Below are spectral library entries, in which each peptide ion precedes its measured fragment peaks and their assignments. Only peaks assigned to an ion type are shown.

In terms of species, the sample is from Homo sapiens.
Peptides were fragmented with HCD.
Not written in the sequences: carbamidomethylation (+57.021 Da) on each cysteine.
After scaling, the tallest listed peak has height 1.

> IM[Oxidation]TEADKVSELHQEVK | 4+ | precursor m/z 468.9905
110.072, 0.148 = imm. H;
129.103, 0.474 = y1-H2O;
130.086, 0.181 = y1-NH3;
147.113, 0.389 = y1;
203.103, 0.088 = int TE-CO;
228.171, 0.040 = y2-H2O;
231.098, 0.041 = int TE;
246.182, 0.771 = y2;
249.091, 0.039 = int M[Oxidation]T;
261.127, 0.264 = b2;
320.676, 0.209 = y5++;
377.217, 0.508 = y6++;
399.561, 0.153 = y10+++;
452.992, 0.436 = parent-CH4SO++++;
453.241, 0.431 = parent-CH4SO++++ 13C;
461.581, 0.118 = y12+++;
464.488, 0.317 = parent-H2O++++;
464.738, 0.350 = parent-NH3++++;
485.256, 0.340 = y8++;
500.247, 0.074 = b13+++;
503.284, 0.298 = y4;
534.790, 0.268 = y9++;
538.278, 1.000 = y14+++;
543.262, 0.310 = b14+++;
560.766, 0.074 = b10++;
576.282, 0.113 = b15+++;
587.290, 0.955 = y15+++;
598.835, 0.117 = y10++;
640.342, 0.216 = y5;
656.352, 0.041 = y11++;
677.278, 0.044 = b6;
691.869, 0.181 = y12++;
692.373, 0.191 = y12++ 13C;
756.392, 0.182 = y13++;
756.891, 0.188 = y13++ 13C;
969.506, 0.093 = y8
Confidence: 99%